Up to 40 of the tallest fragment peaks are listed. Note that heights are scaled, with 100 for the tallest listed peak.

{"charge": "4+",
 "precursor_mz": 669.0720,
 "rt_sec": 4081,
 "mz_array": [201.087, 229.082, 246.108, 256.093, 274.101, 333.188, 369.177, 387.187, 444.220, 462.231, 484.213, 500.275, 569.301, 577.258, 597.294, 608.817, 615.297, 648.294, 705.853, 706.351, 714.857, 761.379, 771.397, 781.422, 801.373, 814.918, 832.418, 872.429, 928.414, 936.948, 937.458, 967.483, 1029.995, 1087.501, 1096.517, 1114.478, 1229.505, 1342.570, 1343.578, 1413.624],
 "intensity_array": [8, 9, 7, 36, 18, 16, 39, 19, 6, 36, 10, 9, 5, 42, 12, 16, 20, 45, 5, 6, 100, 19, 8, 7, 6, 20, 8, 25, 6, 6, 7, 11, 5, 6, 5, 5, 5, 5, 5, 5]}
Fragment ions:
| m/z | ion |
|---|---|
| 201.087 | internal-EA |
| 246.108 | a2 |
| 256.093 | b2-H2O |
| 274.101 | b2 |
| 333.188 | y3 |
| 369.177 | b3-H2O |
| 387.187 | b3 |
| 444.220 | y4-H2O |
| 462.231 | y4 |
| 484.213 | internal-PDRD |
| 500.275 | b4 |
| 577.258 | y5 |
| 597.294 | b5-H2O |
| 608.817 | y11²⁺ |
| 615.297 | b5 |
| 648.294 | y6 |
| 705.853 | y13-H2O²⁺ |
| 706.351 | y13-NH3²⁺ |
| 714.857 | y13²⁺ |
| 761.379 | y7 |
| 771.397 | y14²⁺ |
| 801.373 | b6 |
| 814.918 | y15²⁺ |
| 832.418 | y8 |
| 872.429 | y16²⁺ |
| 936.948 | y17²⁺ |
| 1029.995 | y18²⁺ |
| 1087.501 | y19²⁺ |
| 1114.478 | b9-H2O |
Sequence: [+57.0215]-DTILDWEDSLPDRDLALADEASR
Match confidence: 0.65
Competing matches: D[+57.0215]TILDWEDSLPDRDLALADEASR (prob. 0.10)

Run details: The sample was sourced from Homo sapiens. Digest: trypsin. These are HCD spectra acquired on Q Exactive HF.